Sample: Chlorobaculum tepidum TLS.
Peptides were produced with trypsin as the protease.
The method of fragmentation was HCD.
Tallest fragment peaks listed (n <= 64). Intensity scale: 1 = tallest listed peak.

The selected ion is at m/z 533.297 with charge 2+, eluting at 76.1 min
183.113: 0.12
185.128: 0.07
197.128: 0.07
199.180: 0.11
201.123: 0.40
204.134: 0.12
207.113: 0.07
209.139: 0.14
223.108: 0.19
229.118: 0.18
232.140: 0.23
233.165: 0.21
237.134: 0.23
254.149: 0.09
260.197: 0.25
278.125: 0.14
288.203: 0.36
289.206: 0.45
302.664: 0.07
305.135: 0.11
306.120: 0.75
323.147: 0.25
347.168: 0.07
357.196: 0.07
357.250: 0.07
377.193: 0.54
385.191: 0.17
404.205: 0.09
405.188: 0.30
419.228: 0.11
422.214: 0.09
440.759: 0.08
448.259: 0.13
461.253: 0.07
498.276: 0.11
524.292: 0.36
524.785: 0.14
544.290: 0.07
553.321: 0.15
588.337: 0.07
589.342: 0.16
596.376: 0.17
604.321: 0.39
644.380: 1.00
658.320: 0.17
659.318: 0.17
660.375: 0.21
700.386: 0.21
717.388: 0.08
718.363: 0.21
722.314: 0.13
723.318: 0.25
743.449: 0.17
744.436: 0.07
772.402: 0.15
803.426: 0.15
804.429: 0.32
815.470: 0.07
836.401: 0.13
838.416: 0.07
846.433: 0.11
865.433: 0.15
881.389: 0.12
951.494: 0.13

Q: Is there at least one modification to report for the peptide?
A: Modifications to report: none.

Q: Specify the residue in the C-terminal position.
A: It is lysine (K).

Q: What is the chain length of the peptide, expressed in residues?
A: Length: 10 residues.

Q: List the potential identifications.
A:
1) QGHVPVGMLK, 99%

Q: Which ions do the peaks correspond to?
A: 644.380 y6, 306.120 b3-NH3, 524.292 precursor-H2O²⁺, 405.188 b4-NH3, 260.197 y2, 323.147 b3, 385.191 internal PVGM, 743.449 y7, 524.785 precursor-NH3²⁺, 448.259 y4, 305.135 b3-H2O, 498.276 internal PVGML, 422.214 b4, 404.205 b4-H2O, 254.149 internal PVG, 440.759 y8²⁺

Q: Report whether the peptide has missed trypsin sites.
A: None.

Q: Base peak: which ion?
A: m/z 644.380 is assigned as y6, that is, the last 6 residues (PVGMLK), charge 1+.

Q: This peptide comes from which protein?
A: Trigger factor (tig, Q8KB57), residues 46 to 55.